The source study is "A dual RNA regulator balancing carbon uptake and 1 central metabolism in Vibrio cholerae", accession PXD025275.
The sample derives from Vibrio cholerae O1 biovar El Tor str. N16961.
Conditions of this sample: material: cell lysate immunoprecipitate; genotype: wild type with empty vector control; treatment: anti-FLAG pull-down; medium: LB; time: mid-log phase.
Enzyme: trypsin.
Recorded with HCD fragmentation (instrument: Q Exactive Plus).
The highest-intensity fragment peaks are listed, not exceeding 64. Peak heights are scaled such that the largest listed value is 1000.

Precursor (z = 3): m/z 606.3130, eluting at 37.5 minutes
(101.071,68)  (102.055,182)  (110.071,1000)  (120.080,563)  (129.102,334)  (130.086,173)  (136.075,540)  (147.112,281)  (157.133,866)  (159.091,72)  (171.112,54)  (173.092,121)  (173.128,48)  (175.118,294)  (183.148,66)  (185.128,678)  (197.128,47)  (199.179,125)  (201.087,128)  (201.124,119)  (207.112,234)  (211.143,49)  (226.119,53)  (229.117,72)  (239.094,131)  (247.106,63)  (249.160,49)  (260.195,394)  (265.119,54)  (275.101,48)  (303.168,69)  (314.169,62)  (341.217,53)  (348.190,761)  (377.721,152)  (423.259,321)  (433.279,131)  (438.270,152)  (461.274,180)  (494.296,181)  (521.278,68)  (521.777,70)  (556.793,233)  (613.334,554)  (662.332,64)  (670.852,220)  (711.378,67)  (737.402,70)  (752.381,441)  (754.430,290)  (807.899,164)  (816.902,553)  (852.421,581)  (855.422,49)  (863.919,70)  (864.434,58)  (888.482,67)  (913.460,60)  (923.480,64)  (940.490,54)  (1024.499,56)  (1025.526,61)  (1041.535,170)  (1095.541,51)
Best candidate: LAEYDLATADFYLRR
ID confidence: high
PTMs: none; Formula: C83H125N21O25; Error: +0.9 ppm; Share of listed intensity explained: 57%; Taxon: Vibrio cholerae; Neutral mass: 1815.917 Da; Order not shown by the fragments: A9-D10, F11-R14
Peak annotations: [(102.055, "E immonium"), (120.080, "F immonium"), (136.075, "Y immonium"), (157.133, "a2"), (173.092, "AT internal"), (175.118, "y1"), (185.128, "b2"), (201.087, "AE internal"), (201.124, "DL-CO internal"), (229.117, "DL internal"), (314.169, "b3"), (377.721, "y5^2"), (521.278, "y8^2"), (521.777, "y8^2 13C"), (556.793, "y9^2"), (613.334, "y10^2"), (662.332, "y11-NH3^2"), (670.852, "y11^2"), (737.402, "y5-NH3"), (752.381, "y12^2"), (754.430, "y5"), (807.899, "y13-H2O^2"), (816.902, "y13^2"), (852.421, "y14^2"), (923.480, "y7-NH3"), (940.490, "y7"), (1041.535, "y8"), (1095.541, "y9-NH3")]